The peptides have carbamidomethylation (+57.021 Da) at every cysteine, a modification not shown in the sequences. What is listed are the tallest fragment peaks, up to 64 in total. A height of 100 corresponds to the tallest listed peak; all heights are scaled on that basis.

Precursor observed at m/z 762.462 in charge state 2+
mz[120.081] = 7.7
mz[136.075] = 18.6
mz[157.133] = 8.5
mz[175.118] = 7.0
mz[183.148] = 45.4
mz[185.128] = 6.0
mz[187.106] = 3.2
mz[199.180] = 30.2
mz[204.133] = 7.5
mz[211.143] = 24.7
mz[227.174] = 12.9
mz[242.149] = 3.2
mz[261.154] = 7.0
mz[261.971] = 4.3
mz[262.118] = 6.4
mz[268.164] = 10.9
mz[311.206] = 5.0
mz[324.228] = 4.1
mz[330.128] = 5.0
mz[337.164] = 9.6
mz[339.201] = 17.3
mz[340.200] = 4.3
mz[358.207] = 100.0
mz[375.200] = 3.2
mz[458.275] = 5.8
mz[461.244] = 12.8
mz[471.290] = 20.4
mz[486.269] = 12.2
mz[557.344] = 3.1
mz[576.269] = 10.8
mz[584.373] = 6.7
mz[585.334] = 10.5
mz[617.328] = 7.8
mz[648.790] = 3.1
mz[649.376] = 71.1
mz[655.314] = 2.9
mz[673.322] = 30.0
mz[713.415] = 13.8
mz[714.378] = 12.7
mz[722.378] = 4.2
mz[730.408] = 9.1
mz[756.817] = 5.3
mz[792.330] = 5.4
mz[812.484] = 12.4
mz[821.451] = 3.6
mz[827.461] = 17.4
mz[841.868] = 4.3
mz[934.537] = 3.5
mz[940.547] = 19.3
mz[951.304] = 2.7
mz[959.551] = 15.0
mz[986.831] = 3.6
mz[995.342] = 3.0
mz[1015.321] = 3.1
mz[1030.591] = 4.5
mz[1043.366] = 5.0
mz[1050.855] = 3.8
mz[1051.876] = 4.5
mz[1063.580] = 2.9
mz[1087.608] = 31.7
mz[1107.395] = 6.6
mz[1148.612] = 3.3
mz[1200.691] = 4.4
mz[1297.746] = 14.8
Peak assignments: none
Ranking: not identified

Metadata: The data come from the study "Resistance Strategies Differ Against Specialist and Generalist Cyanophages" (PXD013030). Experimental condition: organism: Synechococcus; treatment: cyanophage infection. Protease for the digest: trypsin. Instrument: Q Exactive (fragmentation by HCD).